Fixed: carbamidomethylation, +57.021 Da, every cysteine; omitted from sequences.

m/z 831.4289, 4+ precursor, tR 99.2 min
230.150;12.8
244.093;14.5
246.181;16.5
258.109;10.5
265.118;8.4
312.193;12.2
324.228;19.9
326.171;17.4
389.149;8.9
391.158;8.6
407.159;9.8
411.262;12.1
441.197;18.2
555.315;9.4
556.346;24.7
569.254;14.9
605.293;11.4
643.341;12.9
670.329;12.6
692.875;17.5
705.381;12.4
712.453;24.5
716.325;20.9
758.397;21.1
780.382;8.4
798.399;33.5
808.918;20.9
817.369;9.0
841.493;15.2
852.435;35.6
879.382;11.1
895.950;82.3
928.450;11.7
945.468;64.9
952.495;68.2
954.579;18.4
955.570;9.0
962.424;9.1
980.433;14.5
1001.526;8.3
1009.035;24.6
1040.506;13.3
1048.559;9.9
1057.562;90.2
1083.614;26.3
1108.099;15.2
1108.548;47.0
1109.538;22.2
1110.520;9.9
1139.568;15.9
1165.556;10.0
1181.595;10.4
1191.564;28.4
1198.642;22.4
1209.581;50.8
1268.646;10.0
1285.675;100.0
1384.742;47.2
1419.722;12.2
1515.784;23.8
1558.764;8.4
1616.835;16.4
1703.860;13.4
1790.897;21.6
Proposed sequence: KTPEVDQFYTPLLSSTMVSDELERPNVVK (0.99)
Chemical formula: C147H236N36O49S | Monoisotopic mass: 3321.6803 Da | Precursor error: +1.9 ppm | Share of listed intensity explained: 82% | Cleavages seen: 20 of 28 | Protein: Levansucrase (ftf, P11701) | Protein positions: 477-505 | Precursor neutral mass: 3321.686 Da
Ions assigned: 1285.675 = y11, 1057.562 = y19^2, 895.950 = y16^2, 952.495 = y17^2, 945.468 = b8, 1209.581 = b10, 1384.742 = y12, 852.435 = y15^2, 798.399 = b7, 1191.564 = b10-H2O, 1083.614 = y9, 556.346 = y5, 1009.035 = y18^2, 712.453 = y6, 1515.784 = y13, 1198.642 = y10, 1790.897 = y16, 758.397 = y13^2, 808.918 = y14^2, 716.325 = int(PEVDQF), 324.228 = int(PLL), 954.579 = y8, 441.197 = int(PEVD), 692.875 = y12^2, 326.171 = int(PEV), 246.181 = y2, 1616.835 = y14, 841.493 = y7, 569.254 = int(PEVDQ), 244.093 = int(DQ), 1703.860 = y15, 643.341 = y11^2, 230.150 = b2, 705.381 = y19^3, 1419.722 = b12, 312.193 = int(TPL), 411.262 = int(PLLS), 928.450 = b8-NH3, 605.293 = b10^2, 1268.646 = y11-NH3, 1048.559 = y19-H2O^2, 407.159 = int(SSTM), 555.315 = b5, 265.118 = int(YT), 780.382 = b7-H2O

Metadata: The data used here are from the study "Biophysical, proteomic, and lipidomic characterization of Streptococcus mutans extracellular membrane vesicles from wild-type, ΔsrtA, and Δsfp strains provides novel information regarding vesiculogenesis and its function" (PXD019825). Sample origin: Streptococcus mutans serotype C. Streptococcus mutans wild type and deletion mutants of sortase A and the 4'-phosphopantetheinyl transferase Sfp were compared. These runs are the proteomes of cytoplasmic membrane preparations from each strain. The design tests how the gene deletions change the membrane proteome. Experimental condition: material: cytoplasmic membrane; medium: Terleckyj defined medium; genotype: sfp deletion. Digest: trypsin. Acquired on Q Exactive HF.